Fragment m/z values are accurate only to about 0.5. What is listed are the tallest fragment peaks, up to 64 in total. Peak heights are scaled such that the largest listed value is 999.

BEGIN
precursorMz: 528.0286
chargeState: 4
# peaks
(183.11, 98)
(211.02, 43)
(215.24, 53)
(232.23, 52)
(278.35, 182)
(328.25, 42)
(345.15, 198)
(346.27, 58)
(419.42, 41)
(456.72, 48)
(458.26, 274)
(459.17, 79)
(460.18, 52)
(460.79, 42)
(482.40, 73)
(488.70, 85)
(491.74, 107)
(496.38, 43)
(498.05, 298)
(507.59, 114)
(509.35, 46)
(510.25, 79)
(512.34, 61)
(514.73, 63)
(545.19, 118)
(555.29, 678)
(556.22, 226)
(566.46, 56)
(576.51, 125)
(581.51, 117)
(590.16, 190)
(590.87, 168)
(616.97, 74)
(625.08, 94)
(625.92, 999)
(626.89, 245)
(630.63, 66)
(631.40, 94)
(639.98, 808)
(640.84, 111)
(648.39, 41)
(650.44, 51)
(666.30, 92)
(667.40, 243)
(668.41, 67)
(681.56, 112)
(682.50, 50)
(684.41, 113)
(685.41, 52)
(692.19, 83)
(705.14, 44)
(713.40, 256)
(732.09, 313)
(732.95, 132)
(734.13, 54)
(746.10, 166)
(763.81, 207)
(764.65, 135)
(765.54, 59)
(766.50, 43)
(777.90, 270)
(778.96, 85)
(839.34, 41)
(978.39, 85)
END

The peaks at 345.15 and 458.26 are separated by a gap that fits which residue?
The spacing comes out at 113.11. That corresponds to leucine or isoleucine (L/I), residue mass 113.08.

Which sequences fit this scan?
RVSDSFFRPSVM[+15.9949]EPILGR - 99%

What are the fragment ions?
232.23 (y2), 278.35 (y5^2), 345.15 (y3), 458.26 (y4), 459.17 (y4+i), 509.35 (y9^2), 545.19 (b5), 555.29 (y5), 556.22 (y5+i), 590.16 (b10^2), 639.98 (b11^2), 666.30 (y6-H2O), 667.40 (y6-NH3), 668.41 (y6-NH3+i), 684.41 (y6), 685.41 (y6+i), 692.19 (b6), 713.40 (b12^2), 777.90 (b13^2), 839.34 (b7), 978.39 (b8-NH3)

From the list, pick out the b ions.
b5, b6, b7, b10, b11, b12 and b13.